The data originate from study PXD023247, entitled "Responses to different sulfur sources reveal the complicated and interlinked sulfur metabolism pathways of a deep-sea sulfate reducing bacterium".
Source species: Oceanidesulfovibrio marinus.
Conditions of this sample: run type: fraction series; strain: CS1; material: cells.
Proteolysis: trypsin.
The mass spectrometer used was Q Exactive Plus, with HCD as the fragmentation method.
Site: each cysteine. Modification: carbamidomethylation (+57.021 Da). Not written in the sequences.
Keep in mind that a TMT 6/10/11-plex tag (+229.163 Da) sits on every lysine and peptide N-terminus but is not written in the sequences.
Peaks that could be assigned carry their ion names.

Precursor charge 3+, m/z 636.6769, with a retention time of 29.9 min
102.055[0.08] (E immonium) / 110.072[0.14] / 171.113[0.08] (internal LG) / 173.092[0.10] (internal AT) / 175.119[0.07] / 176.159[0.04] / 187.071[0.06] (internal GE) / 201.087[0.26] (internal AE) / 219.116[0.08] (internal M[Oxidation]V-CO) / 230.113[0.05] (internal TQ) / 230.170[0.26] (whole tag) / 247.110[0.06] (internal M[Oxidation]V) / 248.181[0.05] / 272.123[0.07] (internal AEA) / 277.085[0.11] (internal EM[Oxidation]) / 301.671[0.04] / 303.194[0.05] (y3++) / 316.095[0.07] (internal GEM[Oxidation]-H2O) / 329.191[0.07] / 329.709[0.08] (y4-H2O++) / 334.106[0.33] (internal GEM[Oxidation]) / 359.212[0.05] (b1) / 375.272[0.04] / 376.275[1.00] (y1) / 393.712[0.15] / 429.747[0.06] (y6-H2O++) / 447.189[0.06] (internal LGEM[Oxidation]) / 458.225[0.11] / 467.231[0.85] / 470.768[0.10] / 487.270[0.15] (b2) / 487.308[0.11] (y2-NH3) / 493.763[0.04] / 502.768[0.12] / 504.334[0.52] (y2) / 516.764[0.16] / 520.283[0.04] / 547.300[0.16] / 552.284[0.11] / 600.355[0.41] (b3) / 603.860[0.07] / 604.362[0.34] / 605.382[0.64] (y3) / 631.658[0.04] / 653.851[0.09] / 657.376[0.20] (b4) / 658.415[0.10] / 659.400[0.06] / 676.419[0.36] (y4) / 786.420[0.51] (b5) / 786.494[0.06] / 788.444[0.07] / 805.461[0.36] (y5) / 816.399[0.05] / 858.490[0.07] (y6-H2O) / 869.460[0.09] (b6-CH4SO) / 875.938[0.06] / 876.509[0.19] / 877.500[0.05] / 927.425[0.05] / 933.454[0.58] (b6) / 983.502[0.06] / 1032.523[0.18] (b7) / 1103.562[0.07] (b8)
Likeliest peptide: EQLGEM[Oxidation]VAEATQK
Confidence: almost certain
Mods: oxidation on M6
Explained intensity: 67%
Bonds covered: 12 of 12
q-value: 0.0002
Taxon: Oceanidesulfovibrio marinus
Measured neutral mass: 1907.009 Da